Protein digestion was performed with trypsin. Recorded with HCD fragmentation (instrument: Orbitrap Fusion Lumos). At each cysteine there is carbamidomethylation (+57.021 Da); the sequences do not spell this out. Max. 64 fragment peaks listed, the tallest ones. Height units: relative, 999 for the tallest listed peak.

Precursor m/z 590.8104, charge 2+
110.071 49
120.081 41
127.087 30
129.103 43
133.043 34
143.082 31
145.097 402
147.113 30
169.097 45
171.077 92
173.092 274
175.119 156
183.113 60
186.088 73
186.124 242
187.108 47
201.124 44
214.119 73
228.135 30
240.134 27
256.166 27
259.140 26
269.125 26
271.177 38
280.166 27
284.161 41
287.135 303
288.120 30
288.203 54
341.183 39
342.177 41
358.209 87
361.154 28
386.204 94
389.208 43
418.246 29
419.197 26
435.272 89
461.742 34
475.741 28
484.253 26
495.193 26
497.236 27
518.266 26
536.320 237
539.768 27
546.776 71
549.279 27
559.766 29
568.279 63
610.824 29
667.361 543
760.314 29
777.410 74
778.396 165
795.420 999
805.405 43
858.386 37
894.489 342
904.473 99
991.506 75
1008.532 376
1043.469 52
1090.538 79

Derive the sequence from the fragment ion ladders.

Taking the precursor at m/z 590.8104 with its charge of 2+, we get a neutral mass of 1179.606 Da.

y ladder (C-terminus first), start = water + proton (19.018):
y1 175.119: +156.101 = R
y2 288.203: +113.084 = L/I
y3 435.272: +147.069 = F
y4 536.320: +101.048 = T
y5 667.361: +131.041 = M
y6 795.420: +128.059 = Q
y7 894.489: +99.069 = V
y8 1008.532: +114.043 = N
Step from the final y ion to the whole peptide (MH+): 172.08 = possibly A + T

b ions, from the N-terminus, starting at a proton (1.007):
b2 173.092: +172.085 = possibly A + T
b3 287.135: +114.043 = N
b4 386.204: +99.069 = V

The steps fix <gap 172.085>NVQMTFLR, where a mass stands for residues that they leave open. Leu and Ile weigh the same, so both are written L.

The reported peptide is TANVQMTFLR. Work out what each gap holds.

TA weighs 172.085, for the gap of 172.085.
Whole peptide: calculated 1179.607 Da, measured 1179.606.

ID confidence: 99%
Ion assignments: {"imm(F)": 120.081, "a2": 145.097, "b2": 173.092, "y1": 175.119, "internal-AN": 186.088, "internal-NV-CO": 186.124, "internal-NV": 214.119, "internal-VQ": 228.135, "a3": 259.140, "b3-H2O": 269.125, "y2-NH3": 271.177, "b3": 287.135, "y2": 288.203, "internal-NVQ": 342.177, "a4": 358.209, "internal-QMT": 361.154, "b4": 386.204, "y6-H2O++": 389.208, "y3-NH3": 418.246, "y3": 435.272, "b5-NH3": 497.236, "y4": 536.320, "y5": 667.361, "y6-H2O": 777.410, "y6-NH3": 778.396, "y6": 795.420, "y7": 894.489, "y8-NH3": 991.506, "y8": 1008.532}